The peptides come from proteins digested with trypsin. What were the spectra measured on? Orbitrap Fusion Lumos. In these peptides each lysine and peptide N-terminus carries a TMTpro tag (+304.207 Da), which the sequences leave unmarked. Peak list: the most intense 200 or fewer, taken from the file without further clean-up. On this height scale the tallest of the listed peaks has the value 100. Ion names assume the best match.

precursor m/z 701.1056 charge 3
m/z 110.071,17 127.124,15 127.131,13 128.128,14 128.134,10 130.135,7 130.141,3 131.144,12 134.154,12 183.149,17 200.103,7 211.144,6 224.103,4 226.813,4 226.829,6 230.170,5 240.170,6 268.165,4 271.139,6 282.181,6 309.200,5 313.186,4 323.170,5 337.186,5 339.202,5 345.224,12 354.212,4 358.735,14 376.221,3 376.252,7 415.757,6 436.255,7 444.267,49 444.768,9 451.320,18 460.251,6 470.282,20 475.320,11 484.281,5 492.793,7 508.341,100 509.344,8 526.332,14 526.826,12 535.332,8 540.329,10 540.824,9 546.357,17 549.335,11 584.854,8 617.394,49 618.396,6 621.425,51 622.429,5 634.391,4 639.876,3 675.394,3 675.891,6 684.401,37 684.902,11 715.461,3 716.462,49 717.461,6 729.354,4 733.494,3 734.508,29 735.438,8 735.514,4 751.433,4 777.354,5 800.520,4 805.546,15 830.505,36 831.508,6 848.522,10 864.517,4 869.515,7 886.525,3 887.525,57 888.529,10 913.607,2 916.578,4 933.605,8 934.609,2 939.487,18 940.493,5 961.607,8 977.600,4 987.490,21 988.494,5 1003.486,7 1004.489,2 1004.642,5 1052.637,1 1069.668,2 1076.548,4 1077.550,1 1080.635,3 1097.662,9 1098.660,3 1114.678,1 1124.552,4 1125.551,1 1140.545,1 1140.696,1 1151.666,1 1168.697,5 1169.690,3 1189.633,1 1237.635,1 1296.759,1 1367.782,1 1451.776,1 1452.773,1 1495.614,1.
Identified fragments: 451.320 = y1, 508.341 = y2, 621.425 = y3, 734.508 = y4, 805.546 = y5, 933.605 = y6, 1004.642 = y7, 376.252 = b1, 475.320 = b2, 546.357 = b3, 617.394 = b4, 716.462 = b5, 830.505 = b6, 887.525 = b7, 1097.662 = b9, 1168.697 = b10, 1296.759 = b11, 916.578 = y6-NH3, 869.515 = b7-H2O, 1080.635 = b9-NH3, 1151.666 = b10-NH3, 1069.668 = a9, 183.149 = internal-PI-CO, 200.103 = internal-AQ, 211.144 = internal-PI, 268.165 = internal-GPI, 271.139 = internal-VNG, 282.181 = internal-PIA, 313.186 = internal-IAQ, 339.202 = internal-GPIA, 127.124 = reporter ion, 127.131 = reporter ion, 128.128 = reporter ion, 128.134 = reporter ion, 130.135 = reporter ion, 130.141 = reporter ion, 131.144 = reporter ion, 134.154 = reporter ion, 509.344 = y2 isotope, 618.396 = b4 isotope, 622.429 = y3 isotope, 717.461 = b5 isotope, 735.514 = y4 isotope, 831.508 = b6 isotope, 888.529 = b7 isotope, 934.609 = y6 isotope, 1098.660 = b9 isotope, 1169.690 = b10 isotope
Proposed peptide: AVAAVNGPIAQALIGK (low, 50%); or AVAAVNGPIAQAILGK (low, 50%)
Apparently also in the isolation window: M[+15.9949]VVTLIHPIAMDDGLR [z=3] - 345.224 = y3, 460.251 = y4, 751.433 = b4, 777.354 = y7, 864.517 = b5, 977.600 = b6, 987.490 = y9, 1124.552 = y10, 1237.635 = y11, 1451.776 = y13